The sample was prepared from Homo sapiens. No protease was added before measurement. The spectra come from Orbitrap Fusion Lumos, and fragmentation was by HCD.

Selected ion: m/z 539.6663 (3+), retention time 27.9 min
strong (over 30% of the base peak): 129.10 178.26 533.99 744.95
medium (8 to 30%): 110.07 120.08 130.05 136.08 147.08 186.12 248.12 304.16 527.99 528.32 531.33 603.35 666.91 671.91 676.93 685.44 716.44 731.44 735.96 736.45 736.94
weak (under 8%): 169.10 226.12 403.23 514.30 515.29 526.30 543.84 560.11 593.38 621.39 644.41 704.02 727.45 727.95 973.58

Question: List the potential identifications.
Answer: KGVFVLNKKNKLTQ - 0.99

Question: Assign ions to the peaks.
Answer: 147.08: y1; 248.12: y2; 603.35: y5; 731.44: y6; 973.58: y8; 543.84: y9^2; 666.91: y11^2; 716.44: y12^2; 744.95: y13^2; 186.12: b2; 531.33: b5; 644.41: b6; 685.44: b12^2; 735.96: b13^2; 130.05: y1-NH3; 169.10: b2-NH3; 514.30: b5-NH3; 676.93: b12-NH3^2; 727.45: b13-NH3^2; 533.99: parent-NH3^3; 304.16: int. GVF; 403.23: int. GVFV; 120.08: imm(F); 727.95: b13-NH3^2 13C; 736.45: b13^2 13C